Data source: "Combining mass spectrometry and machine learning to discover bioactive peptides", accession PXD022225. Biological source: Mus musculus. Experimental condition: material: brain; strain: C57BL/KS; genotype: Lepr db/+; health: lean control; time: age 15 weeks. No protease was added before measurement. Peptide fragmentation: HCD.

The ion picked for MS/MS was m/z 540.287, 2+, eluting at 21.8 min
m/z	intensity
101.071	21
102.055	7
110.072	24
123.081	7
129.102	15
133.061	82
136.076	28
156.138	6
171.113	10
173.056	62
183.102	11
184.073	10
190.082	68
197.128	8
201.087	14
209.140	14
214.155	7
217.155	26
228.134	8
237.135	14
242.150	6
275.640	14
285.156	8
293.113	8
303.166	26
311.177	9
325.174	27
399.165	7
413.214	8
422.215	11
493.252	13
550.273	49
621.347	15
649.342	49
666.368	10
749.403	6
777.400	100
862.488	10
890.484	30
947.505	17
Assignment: HVGQAGVQIGN
Conf.: very strong
Runners-up: n/a
Modifications: none
Theoretical neutral mass: 1078.5520 Da
Matched intensity: 81%
Cleavages seen: 8 of 10
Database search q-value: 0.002
Order not fixed by the main ion series: H1-V2, G3-Q4
Fragment ions: {"b8": 777.400, "y1": 133.061, "y2": 190.082, "y2-NH3": 173.056, "b7": 649.342, "b6": 550.273, "b9": 890.484, "b7++": 325.174, "y3": 303.166, "H immonium": 110.072, "Q immonium": 101.071, "b10": 947.505, "a7": 621.347, "b2": 237.135, "b6++": 275.640, "a2": 209.140, "b5": 493.252, "b4": 422.215, "internal IG": 171.113, "a9": 862.488, "y3-H2O": 285.156, "y4-H2O": 413.214, "internal VQ": 228.134, "internal QI-CO": 214.155, "a8": 749.403, "internal QI": 242.150}